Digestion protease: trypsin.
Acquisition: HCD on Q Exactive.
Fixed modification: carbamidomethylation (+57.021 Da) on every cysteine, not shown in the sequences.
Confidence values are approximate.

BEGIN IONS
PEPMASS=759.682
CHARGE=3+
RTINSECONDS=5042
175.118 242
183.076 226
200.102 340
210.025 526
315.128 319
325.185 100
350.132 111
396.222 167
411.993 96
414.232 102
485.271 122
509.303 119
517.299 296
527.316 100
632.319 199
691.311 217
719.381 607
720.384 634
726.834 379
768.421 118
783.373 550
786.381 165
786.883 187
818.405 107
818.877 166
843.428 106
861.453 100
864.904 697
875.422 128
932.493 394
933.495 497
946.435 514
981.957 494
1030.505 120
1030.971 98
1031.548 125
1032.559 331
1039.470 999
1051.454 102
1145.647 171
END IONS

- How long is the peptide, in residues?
  It has 19 residues.

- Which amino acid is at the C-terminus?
  Arginine, R.

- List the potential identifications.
  AQDAYYLANAQASYDDWRR
Match confidence: 99%

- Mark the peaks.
  175.12 y1, 183.08 b2-17, 200.10 b2, 315.13 b3, 350.13 int(DAY), 517.30 y3, 632.32 y4, 691.31 y11^2+, 726.83 y12^2+, 783.37 y13^2+, 864.90 y14^2+, 946.44 y15^2+, 981.96 y16^2+, 1039.47 y17^2+, 1051.45 y8-17

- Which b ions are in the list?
  b2 and b3.

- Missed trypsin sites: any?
  Uncut after R18; total 1.

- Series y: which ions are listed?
  y1, y3, y4, y11, y12, y13, y14, y15, y16 and y17.

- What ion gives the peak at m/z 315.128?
  For m/z 315.128, the assignment is b3: the first 3 residues (AQD), charge 1+.